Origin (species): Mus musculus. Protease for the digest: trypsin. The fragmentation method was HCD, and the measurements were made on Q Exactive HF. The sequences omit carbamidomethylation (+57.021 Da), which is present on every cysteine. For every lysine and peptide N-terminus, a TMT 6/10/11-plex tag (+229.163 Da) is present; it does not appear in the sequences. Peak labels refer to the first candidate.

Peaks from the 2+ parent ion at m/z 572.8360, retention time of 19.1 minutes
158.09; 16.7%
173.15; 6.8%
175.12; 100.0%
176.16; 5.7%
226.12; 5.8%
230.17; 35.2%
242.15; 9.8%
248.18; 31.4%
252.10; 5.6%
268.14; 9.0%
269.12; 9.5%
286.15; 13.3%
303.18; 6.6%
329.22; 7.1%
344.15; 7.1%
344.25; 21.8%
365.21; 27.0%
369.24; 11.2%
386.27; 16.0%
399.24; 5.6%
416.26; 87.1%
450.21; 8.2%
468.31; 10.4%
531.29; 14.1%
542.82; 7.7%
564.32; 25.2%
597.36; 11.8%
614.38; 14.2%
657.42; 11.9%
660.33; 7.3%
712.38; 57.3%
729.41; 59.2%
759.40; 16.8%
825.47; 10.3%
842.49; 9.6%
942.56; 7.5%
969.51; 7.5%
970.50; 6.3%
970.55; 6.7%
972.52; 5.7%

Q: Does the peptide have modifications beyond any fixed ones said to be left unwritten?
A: Modifications to report: none.

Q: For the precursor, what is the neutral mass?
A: The m/z less the proton mass (1.00728), all multiplied by 2, is 1143.657 Da.

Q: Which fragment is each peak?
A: 175.12 y1 +R | 303.18 y2 +Q | 416.26 y3 +L | 531.29 y4 +D | 660.33 y5 +E | 759.40 y6 +V | 386.27 b1 +R | 614.38 b3 +VE | 729.41 b4 +D | 365.21 b4^2+ | 842.49 b5 +L | 970.55 b6 +Q | 158.09 y1-NH3 | 286.15 y2-NH3 | 399.24 y3-NH3 | 468.31 b2-NH3 | 597.36 b3-NH3 | 712.38 b4-NH3 | 825.47 b5-NH3 | 942.56 a6 | 564.32 p-NH3^2+ | 242.15 int LQ | 344.15 int VED | 230.17 cleaved tag

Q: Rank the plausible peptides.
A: RVEDLQR (very strong)

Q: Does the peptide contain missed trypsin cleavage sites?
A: n = 1; after R1.